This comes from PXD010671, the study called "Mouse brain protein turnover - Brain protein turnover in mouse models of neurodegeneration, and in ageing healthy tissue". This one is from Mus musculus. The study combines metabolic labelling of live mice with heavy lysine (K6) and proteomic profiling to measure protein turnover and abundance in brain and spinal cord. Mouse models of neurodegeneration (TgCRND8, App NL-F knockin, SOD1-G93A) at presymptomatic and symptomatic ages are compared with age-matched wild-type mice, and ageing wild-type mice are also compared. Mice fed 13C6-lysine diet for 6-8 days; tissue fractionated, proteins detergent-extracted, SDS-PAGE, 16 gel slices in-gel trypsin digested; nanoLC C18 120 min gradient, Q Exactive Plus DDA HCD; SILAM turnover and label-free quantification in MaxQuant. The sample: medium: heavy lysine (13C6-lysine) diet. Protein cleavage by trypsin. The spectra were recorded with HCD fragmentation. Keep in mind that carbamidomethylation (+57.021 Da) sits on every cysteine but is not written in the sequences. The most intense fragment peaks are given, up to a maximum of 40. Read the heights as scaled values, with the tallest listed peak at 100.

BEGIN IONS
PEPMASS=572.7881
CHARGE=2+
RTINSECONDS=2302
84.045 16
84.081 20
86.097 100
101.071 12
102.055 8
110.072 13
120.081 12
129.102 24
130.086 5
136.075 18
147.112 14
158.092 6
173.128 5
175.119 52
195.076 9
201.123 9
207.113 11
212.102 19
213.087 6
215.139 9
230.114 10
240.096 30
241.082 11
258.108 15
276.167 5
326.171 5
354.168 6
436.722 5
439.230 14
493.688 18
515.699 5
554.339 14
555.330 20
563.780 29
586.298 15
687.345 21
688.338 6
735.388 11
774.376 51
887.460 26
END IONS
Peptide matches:
- QEISTFYTR: 0.99
Modifications: none; Mass error: +4.9 ppm; Share of listed intensity explained: 69%; Bonds covered: 7 of 8; From protein: Metal transporter CNNM1 (Cnnm1, Q0GA42); Protein positions: 386-394; Species: Mus musculus; Stretches of unproven order: Q1-E2
Identified fragments: y1 = 175.119; y2 = 276.167; y3 = 439.230; y4 = 586.298; y5 = 687.345; y6 = 774.376; y7 = 887.460; b2 = 258.108; y1-NH3 = 158.092; b2-H2O = 240.096; b2-NH3 = 241.082; b3-NH3 = 354.168; a1 = 101.071; a2 = 230.114; precursor-H2O(2+) = 563.780; int. IS-CO = 173.128; int. IS = 201.123; imm(E-H2O) = 84.045; imm(L/I) = 86.097; imm(E) = 102.055; imm(F) = 120.081; imm(Y) = 136.075